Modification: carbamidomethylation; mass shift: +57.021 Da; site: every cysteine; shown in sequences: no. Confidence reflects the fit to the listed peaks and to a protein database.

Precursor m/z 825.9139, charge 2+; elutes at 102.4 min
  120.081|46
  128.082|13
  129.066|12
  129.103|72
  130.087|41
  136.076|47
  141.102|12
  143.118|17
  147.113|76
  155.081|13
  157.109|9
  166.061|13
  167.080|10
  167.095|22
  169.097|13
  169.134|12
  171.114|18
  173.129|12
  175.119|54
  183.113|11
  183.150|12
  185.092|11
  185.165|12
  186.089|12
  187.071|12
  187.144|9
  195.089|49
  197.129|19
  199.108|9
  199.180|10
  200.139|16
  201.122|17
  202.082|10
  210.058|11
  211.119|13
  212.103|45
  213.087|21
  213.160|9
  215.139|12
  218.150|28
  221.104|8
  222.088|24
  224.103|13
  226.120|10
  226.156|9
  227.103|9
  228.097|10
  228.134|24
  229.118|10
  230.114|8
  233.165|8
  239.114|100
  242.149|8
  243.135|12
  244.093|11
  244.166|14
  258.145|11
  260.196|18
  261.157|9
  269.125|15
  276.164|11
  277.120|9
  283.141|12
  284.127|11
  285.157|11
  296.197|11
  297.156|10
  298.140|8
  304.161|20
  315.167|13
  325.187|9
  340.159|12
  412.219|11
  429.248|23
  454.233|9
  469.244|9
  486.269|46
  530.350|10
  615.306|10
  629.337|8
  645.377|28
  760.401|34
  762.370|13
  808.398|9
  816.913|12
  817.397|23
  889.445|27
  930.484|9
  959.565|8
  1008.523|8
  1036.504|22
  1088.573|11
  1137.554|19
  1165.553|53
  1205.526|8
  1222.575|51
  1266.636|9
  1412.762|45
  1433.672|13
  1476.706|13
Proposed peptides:
- RFLIDDEFEGPNAK	99%
PTMs: none | Molecular formula: C74H111N19O24 | Bonds covered: 9 of 13 | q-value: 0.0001 | Organism: Caenorhabditis elegans | Observed mass: 1649.813 Da
Fragment ions: 120.081 = imm. F, 129.103 = y1-H2O+, 130.087 = y1-NH3+, 147.113 = y1+, 200.139 = y2-H2O+, 201.122 = y2-NH3+, 218.150 = y2+, 269.125 = int GPN, 283.141 = int PNA, 284.127 = int EGP, 315.167 = y3-NH3+, 340.159 = int GPNA, 412.219 = y4-NH3+, 429.248 = y4+, 469.244 = y5-NH3+, 486.269 = y5+, 530.350 = b4+, 615.306 = y6+, 645.377 = b5+, 760.401 = b6+, 762.370 = y7+, 816.913 = parent-H2O++, 817.397 = parent-NH3++, 889.445 = b7+, 1008.523 = a8+, 1036.504 = b8+, 1137.554 = a9+, 1165.553 = b9+, 1222.575 = b10+, 1433.672 = b12+, 1476.706 = y13-H2O+

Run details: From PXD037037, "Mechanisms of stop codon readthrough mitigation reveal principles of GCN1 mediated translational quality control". Species in the dataset: Caenorhabditis elegans and Homo sapiens. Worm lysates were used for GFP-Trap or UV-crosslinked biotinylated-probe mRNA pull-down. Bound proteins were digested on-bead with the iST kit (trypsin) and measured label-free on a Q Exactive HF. The proteins underwent trypsin digestion. These are HCD spectra acquired on Q Exactive HF.